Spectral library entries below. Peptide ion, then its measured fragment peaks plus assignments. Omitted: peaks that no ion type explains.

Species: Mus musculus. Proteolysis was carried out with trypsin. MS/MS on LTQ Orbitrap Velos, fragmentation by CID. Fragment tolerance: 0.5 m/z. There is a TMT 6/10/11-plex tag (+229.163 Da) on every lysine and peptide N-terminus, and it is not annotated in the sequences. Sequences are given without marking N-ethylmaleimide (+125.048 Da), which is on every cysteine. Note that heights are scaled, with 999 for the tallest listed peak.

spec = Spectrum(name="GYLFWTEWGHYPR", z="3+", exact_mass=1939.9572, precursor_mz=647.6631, ms2=[
    (710.36, 999, "b4"),
    (629.26, 933, "y5"),
    (815.33, 843, "y6"),
    (835.67, 670, "b11++"),
    (641.92, 580, "prec-H2O+++"),
    (816.43, 550, "y6 M+1"),
    (1126.52, 505, "b7"),
    (435.20, 470, "y3"),
    (896.40, 446, "b5"),
    (572.28, 421, "y4"),
    (1127.60, 399, "b7 M+1"),
    (563.33, 399, "b3"),
    (944.39, 380, "y7"),
    (753.76, 376, "b10++"),
    (1045.47, 375, "y8"),
    (523.32, 343, "y8++"),
    (408.39, 331, "y6++"),
    (490.26, 274, "b6-H2O++"),
    (945.32, 270, "y7 M+1"),
    (463.74, 269, "y7-H2O++"),
    (272.24, 264, "y2"),
    (1046.58, 240, "y8 M+1")
])
Probability correct: 0.99

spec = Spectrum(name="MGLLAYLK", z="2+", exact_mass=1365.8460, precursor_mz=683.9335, ms2=[
    (723.38, 999, "y4"),
    (644.38, 973, "b4"),
    (715.51, 941, "b5"),
    (652.38, 813, "y3"),
    (531.32, 806, "b3"),
    (836.51, 763, "y5"),
    (1006.56, 673, "y7"),
    (376.22, 513, "y1"),
    (878.51, 483, "b6"),
    (991.53, 425, "b7"),
    (489.40, 398, "y2"),
    (503.34, 316, "a3"),
    (674.99, 234, "prec-H2O++"),
    (418.26, 232, "b2"),
    (361.19, 213, "b1"),
    (716.47, 166, "b5 M+1"),
    (724.57, 130, "y4 M+1"),
    (645.30, 115, "b4 M+1"),
    (837.54, 109, "y5 M+1"),
    (653.42, 107, "y3 M+1"),
    (333.26, 86, "a1"),
    (532.28, 85, "b3 M+1"),
    (616.43, 83, "a4"),
    (879.49, 77, "b6 M+1"),
    (1007.58, 68, "y7 M+1")
])
Probability correct: 0.99